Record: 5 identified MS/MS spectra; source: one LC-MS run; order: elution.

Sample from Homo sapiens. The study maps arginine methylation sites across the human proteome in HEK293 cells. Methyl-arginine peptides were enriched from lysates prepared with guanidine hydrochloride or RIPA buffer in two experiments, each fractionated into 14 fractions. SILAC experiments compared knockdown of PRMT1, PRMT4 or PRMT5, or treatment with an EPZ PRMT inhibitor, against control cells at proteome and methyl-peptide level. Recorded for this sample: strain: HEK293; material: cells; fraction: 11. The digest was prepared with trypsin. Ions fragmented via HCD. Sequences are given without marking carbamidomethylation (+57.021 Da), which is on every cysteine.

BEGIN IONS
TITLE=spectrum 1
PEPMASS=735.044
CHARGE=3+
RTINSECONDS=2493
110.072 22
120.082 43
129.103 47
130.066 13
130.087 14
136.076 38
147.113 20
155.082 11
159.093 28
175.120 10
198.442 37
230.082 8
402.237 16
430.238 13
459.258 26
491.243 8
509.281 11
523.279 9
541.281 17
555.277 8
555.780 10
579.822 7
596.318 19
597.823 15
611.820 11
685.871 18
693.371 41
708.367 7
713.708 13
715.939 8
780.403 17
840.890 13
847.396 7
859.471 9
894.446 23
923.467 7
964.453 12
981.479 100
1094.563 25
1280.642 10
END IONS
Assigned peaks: 147.113 [y(1)]; 402.237 [y(4)]; 459.258 [y(5)]; 596.318 [y(6)]; 693.371 [y(7)]; 780.403 [y(8)]; 894.446 [y(9)]; 981.479 [y(10)]; 491.243 [y(10)^2]; 1094.563 [y(11)]; 1280.642 [y(12)]; 129.103 [b(2)^2]; 923.467 [b(7)]; 555.277 [b(8)^2]; 611.820 [b(9)^2]; 130.087 [y(1)-17]; 964.453 [y(10)-17]; 859.471 [b(7)-64]; 713.708 [prec-64^3]; 155.082 [int. GP]; 110.072 [H immonium]; 136.076 [Y immonium]; 159.093 [W immonium]; 555.780 [b(8)^2 M+1]
Proposed sequence: KKQDLYM(+15.99)WLSNSPHGPSAK
Posterior probability: 99%
Other possibilities: -
Formula: C98H151N27O29S
Matched intensity: 69%
Measured neutral mass: 2202.110 Da

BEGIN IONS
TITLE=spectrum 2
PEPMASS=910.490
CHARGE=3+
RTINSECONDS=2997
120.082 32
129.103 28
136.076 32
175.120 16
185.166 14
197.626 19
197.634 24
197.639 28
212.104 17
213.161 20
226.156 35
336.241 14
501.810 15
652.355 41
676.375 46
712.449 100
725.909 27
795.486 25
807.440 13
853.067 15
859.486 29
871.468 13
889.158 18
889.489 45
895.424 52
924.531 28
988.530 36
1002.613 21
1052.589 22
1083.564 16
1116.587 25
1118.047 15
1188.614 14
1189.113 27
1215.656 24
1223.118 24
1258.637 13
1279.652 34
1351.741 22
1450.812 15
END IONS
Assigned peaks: 712.449 [y(6)]; 859.486 [y(7)]; 988.530 [y(8)]; 1116.587 [y(9)]; 1279.652 [y(10)]; 1188.614 [y(20)^2]; 226.156 [b(2)]; 1002.613 [b(9)]; 501.810 [b(9)^2]; 1351.741 [b(12)]; 676.375 [b(12)^2]; 1450.812 [b(13)]; 725.909 [b(13)^2]; 807.440 [b(14)^2]; 871.468 [b(15)^2]; 129.103 [y(1)-18]; 795.486 [y(7)-64]; 924.531 [y(8)-64]; 1052.589 [y(9)-64]; 1215.656 [y(10)-64]; 336.241 [b(3)-18]; 889.158 [prec-64^3]; 212.104 [int. PN]; 120.082 [F immonium]; 136.076 [Y immonium]; 889.489 [prec-64^3 M+1]; 1189.113 [y(20)^2 M+1]
Proposed sequence: KPKPNPNLLFSDVYQEM(+15.99)PAQLRK
Posterior probability: 90%
Other possibilities: -
Formula: C123H197N33O35S
Matched intensity: 72%
Measured neutral mass: 2728.448 Da

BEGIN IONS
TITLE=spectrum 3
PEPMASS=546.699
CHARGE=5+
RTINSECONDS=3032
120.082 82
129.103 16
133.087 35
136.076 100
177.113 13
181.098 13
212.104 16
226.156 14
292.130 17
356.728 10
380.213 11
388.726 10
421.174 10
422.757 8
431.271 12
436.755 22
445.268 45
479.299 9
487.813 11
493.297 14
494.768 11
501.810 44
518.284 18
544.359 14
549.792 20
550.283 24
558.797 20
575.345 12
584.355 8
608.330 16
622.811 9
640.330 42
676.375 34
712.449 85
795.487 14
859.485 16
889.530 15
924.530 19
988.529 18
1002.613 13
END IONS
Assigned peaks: 544.359 [y(4)]; 712.449 [y(6)]; 356.728 [y(6)^2]; 859.485 [y(7)]; 988.529 [y(8)]; 494.768 [y(8)^2]; 558.797 [y(9)^2]; 640.330 [y(10)^2]; 226.156 [b(2)]; 388.726 [b(7)^2]; 889.530 [b(8)]; 445.268 [b(8)^2]; 1002.613 [b(9)]; 501.810 [b(9)^2]; 575.345 [b(10)^2]; 676.375 [b(12)^2]; 129.103 [y(1)-18]; 795.487 [y(7)-64]; 924.530 [y(8)-64]; 549.792 [y(9)-18^2]; 550.283 [y(9)-17^2]; 608.330 [y(10)-64^2]; 380.213 [b(7)-17^2]; 436.755 [b(8)-17^2]; 493.297 [b(9)-17^2]; 212.104 [int. PN]; 292.130 [int. YQ]; 421.174 [int. YQE]; 120.082 [F immonium]; 136.076 [Y immonium]
Proposed sequence: KPKPNPNLLFSDVYQEM(+15.99)PAQLRK
Posterior probability: 99%
Other possibilities: -
Formula: C123H197N33O35S
Matched intensity: 85%
Measured neutral mass: 2728.459 Da

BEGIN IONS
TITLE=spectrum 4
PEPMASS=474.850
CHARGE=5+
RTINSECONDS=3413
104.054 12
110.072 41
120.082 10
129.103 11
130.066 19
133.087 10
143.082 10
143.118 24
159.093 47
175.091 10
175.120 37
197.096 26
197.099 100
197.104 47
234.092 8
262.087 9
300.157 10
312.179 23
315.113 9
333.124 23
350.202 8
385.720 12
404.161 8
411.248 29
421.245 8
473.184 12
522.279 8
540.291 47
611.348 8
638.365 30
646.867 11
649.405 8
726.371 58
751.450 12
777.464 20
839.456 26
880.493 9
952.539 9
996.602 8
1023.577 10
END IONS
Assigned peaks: 175.120 [y(1)]; 312.179 [y(2)]; 411.248 [y(3)]; 540.291 [y(4)]; 726.371 [y(5)]; 839.456 [y(6)]; 952.539 [y(7)]; 1023.577 [y(8)]; 262.087 [b(2)]; 333.124 [b(3)]; 404.161 [b(4)]; 522.279 [y(4)-18]; 315.113 [b(3)-18]; 473.184 [b(5)-18]; 234.092 [a(2)]; 143.082 [int. AA]; 110.072 [H immonium]; 159.093 [W immonium]
Proposed sequence: CTAASASPLHTHLALLWEVHR
Posterior probability: 99%
Other possibilities: -
Formula: C105H164N32O29S
Matched intensity: 50%
Measured neutral mass: 2369.214 Da

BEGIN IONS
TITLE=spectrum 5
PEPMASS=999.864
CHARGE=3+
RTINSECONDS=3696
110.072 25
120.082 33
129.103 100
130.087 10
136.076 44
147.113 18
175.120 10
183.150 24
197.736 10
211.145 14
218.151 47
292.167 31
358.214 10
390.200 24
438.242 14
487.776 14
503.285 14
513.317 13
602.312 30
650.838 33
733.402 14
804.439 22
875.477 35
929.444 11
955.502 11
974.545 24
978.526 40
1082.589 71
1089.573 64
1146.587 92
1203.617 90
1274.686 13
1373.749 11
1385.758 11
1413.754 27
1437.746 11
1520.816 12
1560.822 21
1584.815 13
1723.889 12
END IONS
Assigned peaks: 147.113 [y(1)]; 218.151 [y(2)]; 390.200 [y(4)]; 503.285 [y(5)]; 1146.587 [y(11)]; 1274.686 [y(12)]; 1437.746 [y(13)]; 1584.815 [y(14)]; 513.317 [b(5)]; 733.402 [b(7)]; 804.439 [b(8)]; 875.477 [b(9)]; 438.242 [b(9)^2]; 974.545 [b(10)]; 487.776 [b(10)^2]; 1089.573 [b(11)]; 1203.617 [b(12)]; 602.312 [b(12)^2]; 650.838 [b(13)^2]; 1413.754 [b(14)]; 1560.822 [b(15)]; 1723.889 [b(16)]; 129.103 [y(1)-18]; 130.087 [y(1)-17]; 1082.589 [y(11)-64]; 1373.749 [y(13)-64]; 1520.816 [y(14)-64]; 1385.758 [a(14)]; 978.526 [prec-64^3]; 183.150 [int. PI-28]; 211.145 [int. PI]; 292.167 [int. YK]; 358.214 [int. PIF]; 120.082 [F immonium]; 136.076 [Y immonium]
Proposed sequence: RSLGVGYAAVDNPIFYKPNTAM(+15.99)LLGDAK
Posterior probability: 99%
Other possibilities: -
Formula: C135H213N35O40S
Matched intensity: 94%
Measured neutral mass: 2996.570 Da